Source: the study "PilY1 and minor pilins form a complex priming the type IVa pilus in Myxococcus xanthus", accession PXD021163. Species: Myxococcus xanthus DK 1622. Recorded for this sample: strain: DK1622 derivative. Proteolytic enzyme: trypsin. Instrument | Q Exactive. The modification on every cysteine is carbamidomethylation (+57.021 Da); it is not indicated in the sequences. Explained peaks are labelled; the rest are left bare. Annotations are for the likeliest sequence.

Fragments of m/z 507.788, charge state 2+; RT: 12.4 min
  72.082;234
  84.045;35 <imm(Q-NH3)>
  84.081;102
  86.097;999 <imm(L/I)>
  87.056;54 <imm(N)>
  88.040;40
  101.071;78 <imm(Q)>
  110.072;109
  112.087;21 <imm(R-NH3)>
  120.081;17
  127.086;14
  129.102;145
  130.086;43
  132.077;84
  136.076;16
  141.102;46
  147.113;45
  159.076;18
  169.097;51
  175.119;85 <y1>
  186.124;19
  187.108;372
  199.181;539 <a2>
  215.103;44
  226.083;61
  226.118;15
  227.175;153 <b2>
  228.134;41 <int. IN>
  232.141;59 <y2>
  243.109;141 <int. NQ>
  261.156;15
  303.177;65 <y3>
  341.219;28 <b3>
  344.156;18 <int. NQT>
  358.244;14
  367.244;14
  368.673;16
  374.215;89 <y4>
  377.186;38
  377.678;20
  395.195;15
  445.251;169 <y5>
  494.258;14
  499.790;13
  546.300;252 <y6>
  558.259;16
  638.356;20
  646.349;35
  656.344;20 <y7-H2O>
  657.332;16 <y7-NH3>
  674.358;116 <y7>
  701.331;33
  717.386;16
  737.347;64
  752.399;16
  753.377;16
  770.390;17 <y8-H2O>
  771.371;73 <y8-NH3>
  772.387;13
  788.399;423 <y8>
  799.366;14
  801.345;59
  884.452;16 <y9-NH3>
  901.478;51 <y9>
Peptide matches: {"IINQTAAAGR": 0.99}
Modifications: none | Molecular formula: C42H75N15O14 | Matched intensity: 65% | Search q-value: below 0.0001 | Protein: Receptor family ligand-binding protein (MXAN_1262, Q1DCV4) | Observed mass: 1013.561 Da | Order not fixed by the main ion series: none